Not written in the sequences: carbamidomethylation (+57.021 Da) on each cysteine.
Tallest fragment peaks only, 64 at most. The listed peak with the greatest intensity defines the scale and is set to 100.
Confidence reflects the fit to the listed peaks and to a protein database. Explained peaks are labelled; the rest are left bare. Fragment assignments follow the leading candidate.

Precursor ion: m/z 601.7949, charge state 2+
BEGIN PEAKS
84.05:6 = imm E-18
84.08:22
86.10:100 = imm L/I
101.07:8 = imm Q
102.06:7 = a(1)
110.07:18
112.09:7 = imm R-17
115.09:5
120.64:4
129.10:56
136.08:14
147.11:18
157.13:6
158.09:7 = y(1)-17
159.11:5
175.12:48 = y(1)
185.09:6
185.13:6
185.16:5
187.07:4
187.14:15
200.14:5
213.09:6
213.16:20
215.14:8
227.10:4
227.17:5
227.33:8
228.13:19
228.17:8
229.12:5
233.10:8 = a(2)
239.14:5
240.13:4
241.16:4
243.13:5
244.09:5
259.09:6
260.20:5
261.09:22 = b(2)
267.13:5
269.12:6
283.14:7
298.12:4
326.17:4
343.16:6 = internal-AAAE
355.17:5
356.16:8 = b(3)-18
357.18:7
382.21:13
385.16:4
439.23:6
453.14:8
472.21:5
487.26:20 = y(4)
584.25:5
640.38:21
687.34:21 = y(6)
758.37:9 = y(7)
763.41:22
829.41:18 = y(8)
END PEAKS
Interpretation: EMLAAAEPSQR
How sure: 99%
Mods: none | Elemental formula: C49H83N15O18S | Precursor error: -0.7 ppm | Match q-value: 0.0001 | Species: Myxococcus xanthus | Order not shown by the fragments: E1-M2, A6-E7, P8-Q10

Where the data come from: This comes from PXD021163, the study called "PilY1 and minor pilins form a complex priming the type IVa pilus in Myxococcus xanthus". Sample origin: Myxococcus xanthus DK 1622. Sample conditions: strain: DK1622 derivative. Peptides were generated by digestion with trypsin. Analysis was carried out on Q Exactive.